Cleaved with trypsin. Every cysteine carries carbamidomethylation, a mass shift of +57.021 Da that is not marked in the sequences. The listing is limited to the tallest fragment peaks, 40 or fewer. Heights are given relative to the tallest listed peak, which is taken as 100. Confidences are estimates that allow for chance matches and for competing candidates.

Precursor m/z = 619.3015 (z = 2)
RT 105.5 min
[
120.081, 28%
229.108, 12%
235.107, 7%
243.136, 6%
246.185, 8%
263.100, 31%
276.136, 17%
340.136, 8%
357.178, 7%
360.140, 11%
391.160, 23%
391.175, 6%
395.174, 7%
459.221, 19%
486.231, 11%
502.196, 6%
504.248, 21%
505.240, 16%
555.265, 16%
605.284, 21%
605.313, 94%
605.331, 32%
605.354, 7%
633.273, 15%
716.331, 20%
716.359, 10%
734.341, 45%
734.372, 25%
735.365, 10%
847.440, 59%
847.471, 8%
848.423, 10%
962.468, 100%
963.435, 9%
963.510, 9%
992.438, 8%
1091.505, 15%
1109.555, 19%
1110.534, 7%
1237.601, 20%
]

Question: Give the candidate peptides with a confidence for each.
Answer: GAFDLEPMMVK
Reliability: secure, 99%
Not ruled out: none

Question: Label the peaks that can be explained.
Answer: 246.185 -> y2 +VK; 605.313 -> y5 +PMM; 734.372 -> y6 +E; 847.440 -> y7 +L; 962.468 -> y8 +D; 1109.555 -> y9 +F; 555.265 -> y9^2; 276.136 -> b3 +GAF; 391.160 -> b4 +D; 504.248 -> b5 +L; 992.438 -> b9; 1091.505 -> b10 +V; 716.359 -> y6-18; 486.231 -> b5-18; 1237.601 -> prec; 243.136 -> LE internal; 120.081 -> F immonium

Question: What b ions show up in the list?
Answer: b3, b4, b5, b9 and b10.